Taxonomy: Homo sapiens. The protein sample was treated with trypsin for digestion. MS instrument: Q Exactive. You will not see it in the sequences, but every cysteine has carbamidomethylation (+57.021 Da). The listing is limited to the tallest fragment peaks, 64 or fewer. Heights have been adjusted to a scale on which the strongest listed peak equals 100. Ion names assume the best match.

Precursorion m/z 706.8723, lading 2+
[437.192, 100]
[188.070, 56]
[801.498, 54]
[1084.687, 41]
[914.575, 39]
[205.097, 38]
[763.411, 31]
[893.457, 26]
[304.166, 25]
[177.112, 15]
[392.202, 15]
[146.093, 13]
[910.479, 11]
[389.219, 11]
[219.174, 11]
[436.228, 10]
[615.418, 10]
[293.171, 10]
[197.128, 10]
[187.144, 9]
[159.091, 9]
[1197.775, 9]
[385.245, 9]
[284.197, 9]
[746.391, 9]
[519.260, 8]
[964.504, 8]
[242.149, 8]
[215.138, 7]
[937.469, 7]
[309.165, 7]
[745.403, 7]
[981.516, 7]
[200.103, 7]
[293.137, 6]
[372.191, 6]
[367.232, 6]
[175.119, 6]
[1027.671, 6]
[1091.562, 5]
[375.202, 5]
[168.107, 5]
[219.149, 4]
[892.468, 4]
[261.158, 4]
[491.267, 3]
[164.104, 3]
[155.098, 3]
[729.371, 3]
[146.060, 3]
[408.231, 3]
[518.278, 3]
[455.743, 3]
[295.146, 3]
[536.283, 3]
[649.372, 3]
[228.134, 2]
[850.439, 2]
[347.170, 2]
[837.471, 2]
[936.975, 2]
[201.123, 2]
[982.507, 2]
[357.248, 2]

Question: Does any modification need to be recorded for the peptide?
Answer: No modifications to list.

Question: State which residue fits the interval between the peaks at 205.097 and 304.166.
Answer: It works out to 99.069, which fits valine (V) (residue mass 99.068).

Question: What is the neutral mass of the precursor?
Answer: 1411.730 Da, i.e. (m/z − 1.00728) × 2.

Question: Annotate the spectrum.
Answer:
m/z 159.091: imm. W
m/z 205.097: y1
m/z 242.149: b2
m/z 304.166: y2
m/z 347.170: int FAQ
m/z 372.191: b3-NH3
m/z 375.202: int FLN
m/z 389.219: b3
m/z 518.278: b4-H2O
m/z 519.260: b4-NH3
m/z 536.283: b4
m/z 649.372: b5
m/z 745.403: b6-H2O
m/z 746.391: b6-NH3
m/z 763.411: b6
m/z 892.468: b7-H2O
m/z 893.457: b7-NH3
m/z 910.479: b7
m/z 981.516: b8
m/z 1091.562: b9-H2O

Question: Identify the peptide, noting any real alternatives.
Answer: {"QLFFLNFAQVW": "very high"}

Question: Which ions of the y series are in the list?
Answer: y1 and y2.

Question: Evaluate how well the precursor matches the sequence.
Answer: Calculated m/z 706.8717 implies an error of +0.8 ppm.

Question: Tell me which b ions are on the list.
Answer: b2, b3, b4, b5, b6, b7 and b8.

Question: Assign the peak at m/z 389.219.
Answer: m/z 389.219 = b3; the first 3 residues (QLF), charge 1+.